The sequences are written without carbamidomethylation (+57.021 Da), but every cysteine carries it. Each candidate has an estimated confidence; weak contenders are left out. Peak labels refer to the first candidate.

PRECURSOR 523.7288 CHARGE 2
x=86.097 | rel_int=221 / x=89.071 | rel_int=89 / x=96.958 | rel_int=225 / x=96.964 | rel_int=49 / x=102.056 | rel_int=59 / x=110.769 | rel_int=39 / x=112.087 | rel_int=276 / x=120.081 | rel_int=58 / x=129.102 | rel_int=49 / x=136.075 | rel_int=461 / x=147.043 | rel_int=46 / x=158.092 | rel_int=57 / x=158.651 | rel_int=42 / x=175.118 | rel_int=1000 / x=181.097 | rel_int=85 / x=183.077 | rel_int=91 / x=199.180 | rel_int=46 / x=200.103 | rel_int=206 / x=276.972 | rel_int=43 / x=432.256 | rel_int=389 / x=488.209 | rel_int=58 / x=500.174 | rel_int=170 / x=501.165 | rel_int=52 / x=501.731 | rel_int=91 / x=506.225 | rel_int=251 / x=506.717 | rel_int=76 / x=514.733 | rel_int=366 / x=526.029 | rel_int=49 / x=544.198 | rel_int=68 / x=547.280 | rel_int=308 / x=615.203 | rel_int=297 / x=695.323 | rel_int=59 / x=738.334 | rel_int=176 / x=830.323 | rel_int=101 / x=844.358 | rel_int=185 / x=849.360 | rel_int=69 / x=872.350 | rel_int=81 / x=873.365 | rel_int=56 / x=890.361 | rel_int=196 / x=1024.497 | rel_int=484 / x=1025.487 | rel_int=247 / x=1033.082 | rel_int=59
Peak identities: [(175.12, "y1 +R"), (432.26, "y4 +VAS"), (547.28, "y5 +D"), (488.21, "y8(2+) +QYD(+21.98)"), (200.10, "b2 +AQ"), (500.17, "b4 +YD(+21.98)"), (615.20, "b5 +D"), (872.35, "b8 +VAS"), (158.09, "y1-NH3"), (830.32, "y7-NH3"), (183.08, "b2-NH3"), (112.09, "imm. R-NH3"), (136.08, "imm. Y")]
Sequence: AQYDDVASR, carrying a sodium ion in place of a proton (+21.982 Da) at an undetermined site
Certainty: high, 90%
Other possibilities: none
Protein: Keratin, type II cuticular Hb5 (KRT85, P78386) | Location: 297-305 | Organism: Homo sapiens | Neutral mass: 1045.443 Da

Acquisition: Derived from Homo sapiens. Proteins were subjected to digestion with trypsin. The fragmentation method was HCD, and the measurements were made on Q Exactive.